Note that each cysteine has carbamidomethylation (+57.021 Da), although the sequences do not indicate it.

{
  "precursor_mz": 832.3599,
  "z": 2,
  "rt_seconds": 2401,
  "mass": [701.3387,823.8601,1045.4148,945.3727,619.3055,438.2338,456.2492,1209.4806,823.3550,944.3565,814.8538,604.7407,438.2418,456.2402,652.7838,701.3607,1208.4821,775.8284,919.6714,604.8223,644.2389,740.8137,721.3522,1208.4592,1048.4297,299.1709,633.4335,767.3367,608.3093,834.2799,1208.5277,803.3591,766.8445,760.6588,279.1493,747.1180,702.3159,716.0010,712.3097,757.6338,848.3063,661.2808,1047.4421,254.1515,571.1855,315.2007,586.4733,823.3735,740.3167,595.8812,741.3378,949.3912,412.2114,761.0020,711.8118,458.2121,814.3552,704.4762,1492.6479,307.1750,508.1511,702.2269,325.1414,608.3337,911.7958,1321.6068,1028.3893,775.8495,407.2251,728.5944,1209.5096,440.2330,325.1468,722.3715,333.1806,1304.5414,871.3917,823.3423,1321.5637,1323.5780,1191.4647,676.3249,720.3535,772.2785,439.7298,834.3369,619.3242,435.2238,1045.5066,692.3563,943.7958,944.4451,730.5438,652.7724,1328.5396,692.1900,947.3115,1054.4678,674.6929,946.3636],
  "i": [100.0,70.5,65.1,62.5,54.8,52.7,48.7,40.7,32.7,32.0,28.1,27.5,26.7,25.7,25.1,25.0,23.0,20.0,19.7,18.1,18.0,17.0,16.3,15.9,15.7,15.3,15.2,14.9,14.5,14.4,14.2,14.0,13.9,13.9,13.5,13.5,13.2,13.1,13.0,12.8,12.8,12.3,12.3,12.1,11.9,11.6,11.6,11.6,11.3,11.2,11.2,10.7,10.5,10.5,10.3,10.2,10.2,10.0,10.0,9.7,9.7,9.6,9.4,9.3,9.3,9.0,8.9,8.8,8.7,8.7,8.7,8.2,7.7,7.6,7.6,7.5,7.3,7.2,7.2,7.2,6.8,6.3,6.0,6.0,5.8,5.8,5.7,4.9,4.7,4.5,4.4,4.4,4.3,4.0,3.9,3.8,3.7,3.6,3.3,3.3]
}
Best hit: (ac)-AAGTLYTY(ph)PENWR
Estimated probability: 99%
Mods: acetylation on the N-terminus and phosphorylation on Y8; Explained intensity: 48%; Cleavages seen: 8 of 12; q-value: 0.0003; Species: Homo sapiens; Measured neutral mass: 1662.705 Da; Residues whose order the peaks leave open: P9-R13
Interpreted peaks: {"b4-H2O": 325.1468, "internal GTLY": 435.2238, "b5-H2O": 438.2338, "b5": 456.2492, "y3-NH3": 458.2121, "y8 2+": 604.7407, "b6": 619.3055, "y9-NH3 2+": 652.7724, "y9 2+": 661.2808, "a7": 692.3563, "y5": 701.3387, "y10 2+": 711.8118, "y10 2+ isotope": 712.3097, "b7": 720.3535, "y11 2+": 740.3167, "y11 2+ isotope": 740.8137, "y12-H2O 2+": 766.8445, "y12-NH3 2+": 767.3367, "y12 2+": 775.8284, "parent-H2O 2+": 823.3550, "parent-NH3 2+": 823.8601, "y6": 944.3565, "b8-H2O": 945.3727, "y7-NH3": 1028.3893, "y7": 1045.4148, "y8-NH3": 1191.4647, "y8": 1208.4821, "y9-NH3": 1304.5414, "y9": 1321.5637}

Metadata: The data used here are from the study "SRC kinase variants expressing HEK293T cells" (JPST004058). Sample source (organism): Homo sapiens. The digesting enzyme was trypsin.